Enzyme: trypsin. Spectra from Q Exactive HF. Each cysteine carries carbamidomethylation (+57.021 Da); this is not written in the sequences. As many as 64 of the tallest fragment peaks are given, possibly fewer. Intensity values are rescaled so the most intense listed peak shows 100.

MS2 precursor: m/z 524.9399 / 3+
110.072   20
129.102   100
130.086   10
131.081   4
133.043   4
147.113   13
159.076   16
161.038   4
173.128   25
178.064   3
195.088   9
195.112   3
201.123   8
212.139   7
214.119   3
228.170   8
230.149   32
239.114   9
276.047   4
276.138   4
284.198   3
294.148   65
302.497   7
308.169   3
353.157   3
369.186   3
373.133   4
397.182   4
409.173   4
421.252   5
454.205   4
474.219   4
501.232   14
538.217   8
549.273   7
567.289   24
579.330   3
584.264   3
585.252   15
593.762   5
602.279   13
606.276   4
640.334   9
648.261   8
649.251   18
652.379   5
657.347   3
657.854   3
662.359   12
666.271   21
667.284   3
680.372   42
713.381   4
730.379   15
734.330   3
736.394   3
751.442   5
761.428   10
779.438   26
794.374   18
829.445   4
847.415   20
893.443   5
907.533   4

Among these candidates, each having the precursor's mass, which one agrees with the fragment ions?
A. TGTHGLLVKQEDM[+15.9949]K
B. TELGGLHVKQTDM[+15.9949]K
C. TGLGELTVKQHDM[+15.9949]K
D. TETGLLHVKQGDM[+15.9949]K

Option A, TGTHGLLVKQEDM[+15.9949]K. The counts of b and y ions that match are 16 for A, 5 for B, 6 for C and 5 for D.

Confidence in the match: confident
Assigned peaks: 110.072 H immonium, 129.102 y1-H2O, 130.086 y1-NH3, 131.081 a2, 147.113 y1, 159.076 b2, 195.088 int(HG), 228.170 int(VK), 230.149 y2-CH4SO, 239.114 int(TH), 276.138 y2-H2O, 284.198 int(GLL), 294.148 y2, 308.169 int(HGL), 353.157 int(GTHG), 369.186 a4, 373.133 int(QED), 397.182 b4, 409.173 y3, 454.205 b5, 474.219 y4-CH4SO, 501.232 int(KQED), 538.217 y4, 549.273 b6-H2O, 567.289 b6, 602.279 y5-CH4SO, 640.334 b12++, 648.261 y5-H2O, 649.251 y5-NH3, 652.379 a7, 657.347 y11++, 657.854 y11++ isotope, 662.359 b7-H2O, 666.271 y5, 680.372 b7, 751.442 a8, 761.428 b8-H2O, 779.438 b8, 794.374 y6, 829.445 y7-CH4SO, 893.443 y7, 907.533 b9